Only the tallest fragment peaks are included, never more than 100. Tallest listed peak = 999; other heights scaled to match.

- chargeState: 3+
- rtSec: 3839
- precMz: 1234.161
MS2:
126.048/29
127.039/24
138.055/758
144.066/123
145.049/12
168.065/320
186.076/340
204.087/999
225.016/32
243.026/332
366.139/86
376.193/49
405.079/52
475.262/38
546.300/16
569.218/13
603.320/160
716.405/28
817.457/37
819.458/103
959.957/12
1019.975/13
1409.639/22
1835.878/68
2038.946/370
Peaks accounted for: {"y3 +NSR": 376.193, "y4 +V": 475.262, "y5 +A": 546.300, "y6 +G": 603.320, "y7 +I": 716.405, "y8 +T": 817.457, "HexNAc fragment oxonium": 138.055, "HexNAc fragment oxonium": 144.066, "HexNAc-2H2O oxonium": 168.065, "HexNAc-H2O oxonium": 186.076, "HexNAc oxonium": 204.087, "HexHexNAc oxonium": 366.139, "Y1^2": 1019.975, "Y0": 1835.878, "Y1": 2038.946}
Peptide candidates:
1) WTNDLGSNMTIGAVNSR plus an N-glycan near 1865 Da; its composition is open | strong
Observed mass: 3699.461 Da

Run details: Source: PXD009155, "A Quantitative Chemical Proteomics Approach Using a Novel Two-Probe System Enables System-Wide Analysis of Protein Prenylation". Species listed for the study: Homo sapiens and Mus musculus. Peptides were produced with trypsin as the protease. Which instrument? Q Exactive.